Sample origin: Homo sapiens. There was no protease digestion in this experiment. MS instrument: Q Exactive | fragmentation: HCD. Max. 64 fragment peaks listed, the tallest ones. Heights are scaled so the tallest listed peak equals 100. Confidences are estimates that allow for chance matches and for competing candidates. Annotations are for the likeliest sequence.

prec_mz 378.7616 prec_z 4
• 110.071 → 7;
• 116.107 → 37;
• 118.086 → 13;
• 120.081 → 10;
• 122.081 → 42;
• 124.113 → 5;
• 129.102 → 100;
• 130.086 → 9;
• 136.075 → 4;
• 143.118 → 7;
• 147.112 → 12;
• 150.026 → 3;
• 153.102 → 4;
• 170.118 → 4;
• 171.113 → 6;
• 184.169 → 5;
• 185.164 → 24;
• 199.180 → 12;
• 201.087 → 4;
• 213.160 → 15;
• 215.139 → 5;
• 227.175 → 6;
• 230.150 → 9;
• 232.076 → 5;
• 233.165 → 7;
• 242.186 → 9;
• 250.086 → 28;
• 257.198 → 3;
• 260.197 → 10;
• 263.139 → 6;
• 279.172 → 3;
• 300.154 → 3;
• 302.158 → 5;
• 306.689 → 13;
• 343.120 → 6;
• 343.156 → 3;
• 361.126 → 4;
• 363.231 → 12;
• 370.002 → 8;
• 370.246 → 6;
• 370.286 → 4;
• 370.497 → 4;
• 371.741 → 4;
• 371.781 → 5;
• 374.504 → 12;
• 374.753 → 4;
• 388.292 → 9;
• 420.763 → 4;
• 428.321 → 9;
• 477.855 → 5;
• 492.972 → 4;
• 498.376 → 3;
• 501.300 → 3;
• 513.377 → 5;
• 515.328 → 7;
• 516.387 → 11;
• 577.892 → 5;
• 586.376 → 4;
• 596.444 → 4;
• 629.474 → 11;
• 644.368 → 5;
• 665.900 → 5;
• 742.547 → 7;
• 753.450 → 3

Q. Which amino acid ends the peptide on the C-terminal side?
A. Lysine, i.e. K.

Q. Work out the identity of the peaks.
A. 129.102 (y1-H2O), 130.086 (y1-NH3), 147.112 (y1), 171.113 (b3-NH3++), 230.150 (b2), 242.186 (y2-H2O), 260.197 (y2), 300.154 (EAV internal), 371.781 (y6++), 374.504 (parent-NH3++++), 374.753 (parent-NH3++++ isotope), 388.292 (y3), 428.321 (y7++), 477.855 (y8++), 498.376 (y4-H2O), 513.377 (y9++), 516.387 (y4), 577.892 (y10++), 629.474 (y5), 742.547 (y6), 753.450 (b7-NH3)

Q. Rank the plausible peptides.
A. KTKEAVLLLKKLK
Assignment confidence: 99%

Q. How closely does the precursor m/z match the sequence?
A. -0.1 ppm, based on a calculated m/z of 378.7616.

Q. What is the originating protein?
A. Large ribosomal subunit protein uL4 (RPL4, P36578), residues 163 to 175.